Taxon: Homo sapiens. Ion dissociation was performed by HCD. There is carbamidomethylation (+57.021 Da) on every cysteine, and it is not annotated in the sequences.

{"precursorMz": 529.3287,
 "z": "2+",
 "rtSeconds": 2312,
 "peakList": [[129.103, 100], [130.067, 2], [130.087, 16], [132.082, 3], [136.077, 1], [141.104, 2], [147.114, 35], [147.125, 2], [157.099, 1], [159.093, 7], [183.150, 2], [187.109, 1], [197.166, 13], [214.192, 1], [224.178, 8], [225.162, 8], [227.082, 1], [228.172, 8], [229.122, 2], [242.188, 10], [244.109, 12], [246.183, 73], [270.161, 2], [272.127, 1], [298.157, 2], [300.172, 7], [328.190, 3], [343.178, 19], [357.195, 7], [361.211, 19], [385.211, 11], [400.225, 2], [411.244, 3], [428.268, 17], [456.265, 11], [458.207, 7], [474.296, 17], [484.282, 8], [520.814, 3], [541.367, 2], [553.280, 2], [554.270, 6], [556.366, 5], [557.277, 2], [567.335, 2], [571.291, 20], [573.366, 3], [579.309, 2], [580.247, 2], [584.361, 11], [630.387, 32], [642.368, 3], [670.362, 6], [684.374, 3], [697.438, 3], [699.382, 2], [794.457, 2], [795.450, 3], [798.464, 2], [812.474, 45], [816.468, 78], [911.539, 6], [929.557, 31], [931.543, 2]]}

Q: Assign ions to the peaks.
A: 129.103 is y1-H2O; 816.468 is y7; 246.183 is y2; 812.474 is b7; 147.114 is y1; 630.387 is y6; 929.557 is y8; 361.211 is y3; 343.178 is WGV internal; 428.268 is b3; 474.296 is y4; 130.087 is y1-NH3; 244.109 is WG internal; 584.361 is b5; 456.265 is LWGV internal; 385.211 is GVID internal; 242.188 is b2; 224.178 is b2-H2O; 228.172 is y2-H2O; 225.162 is b2-NH3; 300.172 is LW internal; 159.093 is W immonium; 357.195 is LWG internal; 911.539 is b8; 556.366 is a5; 573.366 is y5; 411.244 is b3-NH3; 328.190 is VID internal; 795.450 is b7-NH3; 520.814 is precursor-NH3(2+); 567.335 is b5-NH3; 794.457 is b7-H2O; 229.122 is ID internal; 798.464 is y7-H2O; 400.225 is y7-NH3(2+); 214.192 is a2; 157.099 is GV internal

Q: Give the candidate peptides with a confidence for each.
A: {"KLWGVIDVK": "99%"}